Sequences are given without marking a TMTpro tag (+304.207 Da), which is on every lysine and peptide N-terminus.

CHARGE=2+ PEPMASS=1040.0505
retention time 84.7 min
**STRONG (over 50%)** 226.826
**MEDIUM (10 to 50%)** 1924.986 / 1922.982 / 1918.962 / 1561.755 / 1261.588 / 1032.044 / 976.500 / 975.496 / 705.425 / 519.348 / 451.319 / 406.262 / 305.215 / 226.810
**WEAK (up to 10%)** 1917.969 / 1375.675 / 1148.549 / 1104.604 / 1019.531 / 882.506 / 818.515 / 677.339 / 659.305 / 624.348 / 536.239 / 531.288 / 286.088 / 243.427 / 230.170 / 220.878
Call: TLWINGDWITGQGASR
How sure: 0.90
Modified residues: only the fixed ones
Precursor mass error: -0.3 ppm
Bond coverage: 5 of 15
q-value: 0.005
Residues whose order the peaks leave open: N5-D7, W8-R16
Interpreted peaks:
m/z 305.215: whole tag
m/z 406.262: b1
m/z 519.348: b2
m/z 659.305: y7-NH3
m/z 705.425: b3
m/z 818.515: b4
m/z 975.496: y9
m/z 1104.604: b7
m/z 1261.588: y12

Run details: The proteins were cleaved with trypsin. The measurements were made on Orbitrap Fusion Lumos.